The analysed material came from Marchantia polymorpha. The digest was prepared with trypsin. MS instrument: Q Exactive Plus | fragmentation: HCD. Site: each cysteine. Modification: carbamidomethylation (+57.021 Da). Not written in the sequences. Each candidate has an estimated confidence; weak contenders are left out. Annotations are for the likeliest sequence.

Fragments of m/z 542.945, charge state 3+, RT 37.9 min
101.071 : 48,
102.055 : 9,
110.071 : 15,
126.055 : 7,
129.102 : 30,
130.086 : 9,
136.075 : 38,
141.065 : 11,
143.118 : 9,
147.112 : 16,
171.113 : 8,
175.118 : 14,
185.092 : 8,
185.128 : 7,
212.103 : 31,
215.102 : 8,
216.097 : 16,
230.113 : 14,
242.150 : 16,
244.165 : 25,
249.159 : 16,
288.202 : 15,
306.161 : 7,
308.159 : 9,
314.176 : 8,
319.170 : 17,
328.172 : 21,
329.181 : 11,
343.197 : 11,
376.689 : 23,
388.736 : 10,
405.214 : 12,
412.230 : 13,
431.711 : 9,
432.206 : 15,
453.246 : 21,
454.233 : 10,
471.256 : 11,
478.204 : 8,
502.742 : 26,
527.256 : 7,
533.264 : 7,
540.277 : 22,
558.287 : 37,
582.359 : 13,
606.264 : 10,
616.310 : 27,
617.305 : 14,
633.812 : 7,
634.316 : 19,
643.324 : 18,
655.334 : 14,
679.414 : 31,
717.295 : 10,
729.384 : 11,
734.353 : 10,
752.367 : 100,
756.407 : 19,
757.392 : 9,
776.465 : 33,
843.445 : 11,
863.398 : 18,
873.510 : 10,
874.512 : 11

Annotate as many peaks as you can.
147.112: y1
412.230: y3
527.256: y4
752.367: y6
376.689: y6^2
230.113: b2
343.197: b3
471.256: b4
634.316: b5
129.102: y1-H2O
130.086: y1-NH3
734.353: y6-H2O
863.398: y7-NH3
431.711: y7-H2O^2
432.206: y7-NH3^2
633.812: y10-H2O^2
212.103: b2-H2O
453.246: b4-H2O
454.233: b4-NH3
616.310: b5-H2O
101.071: a1
242.150: internal-IQ
405.214: internal-IQY
478.204: internal-PQDH
606.264: internal-PQDHQ
110.071: immonium H
136.075: immonium Y

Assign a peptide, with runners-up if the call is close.
1. QTIQYIQPQDHQK [99%]

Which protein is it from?
RNA cytidine acetyltransferase (AXG93_4324s1040, A0A176VZV0), residues 389 to 401.

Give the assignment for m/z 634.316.
At m/z 634.316: b5, corresponding to the first 5 residues (QTIQY), charge 1+.

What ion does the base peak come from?
m/z 752.367: y6, the last 6 residues (PQDHQK), charge 1+.